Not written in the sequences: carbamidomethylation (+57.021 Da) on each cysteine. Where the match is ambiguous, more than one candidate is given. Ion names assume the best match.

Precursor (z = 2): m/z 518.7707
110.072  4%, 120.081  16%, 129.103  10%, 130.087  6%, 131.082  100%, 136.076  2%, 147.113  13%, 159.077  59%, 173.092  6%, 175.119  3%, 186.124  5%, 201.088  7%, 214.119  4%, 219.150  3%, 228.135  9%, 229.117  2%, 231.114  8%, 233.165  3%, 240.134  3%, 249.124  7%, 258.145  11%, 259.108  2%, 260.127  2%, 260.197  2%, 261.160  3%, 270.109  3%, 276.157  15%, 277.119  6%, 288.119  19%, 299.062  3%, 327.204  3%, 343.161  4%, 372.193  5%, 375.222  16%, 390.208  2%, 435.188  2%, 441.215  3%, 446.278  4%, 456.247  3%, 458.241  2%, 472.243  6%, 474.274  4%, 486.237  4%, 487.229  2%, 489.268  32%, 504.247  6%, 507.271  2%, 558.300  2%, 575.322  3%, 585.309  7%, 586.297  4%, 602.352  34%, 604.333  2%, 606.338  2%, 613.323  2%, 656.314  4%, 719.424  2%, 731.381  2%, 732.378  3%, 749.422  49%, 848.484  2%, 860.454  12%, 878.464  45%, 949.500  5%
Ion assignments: y1+ +K (147.113); y2+ +E (276.157); y3+ +V (375.222); y4+ +N (489.268); y5+ +L (602.352); y6+ +F (749.422); y7+ +E (878.464); y8+ +A (949.500); b2+ +SA (159.077); b3+ +E (288.119); b4+ +F (435.188); y1-H2O+ (129.103); y1-NH3+ (130.087); y2-H2O+ (258.145); y4-NH3+ (472.243); y7-H2O+ (860.454); b3-H2O+ (270.109); a2+ (131.082); a3+ (260.127); int. AE-CO (173.092); int. NV-CO (186.124); int. AE (201.088); int. NV (214.119); int. LN (228.135); int. VE (229.117); int. FL-CO (233.165); int. EF-CO (249.124); int. EF-H2O (259.108); int. FL (261.160); int. EF (277.119); int. LNV (327.204); int. NVE (343.161); int. LNVE (456.247); int. FLNV (474.274); int. EFLN (504.247); imm(F) (120.081)
Proposed peptides:
1. SAEFLNVEK 0.99
PTMs: none | Chemical formula: C46H73N11O16 | Share of listed intensity explained: 86% | Bonds covered: 8 of 8 | Neutral mass: 1035.527 Da | Order not shown by the fragments: none

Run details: Digestion protease: trypsin. Setup: Orbitrap Fusion Lumos, HCD.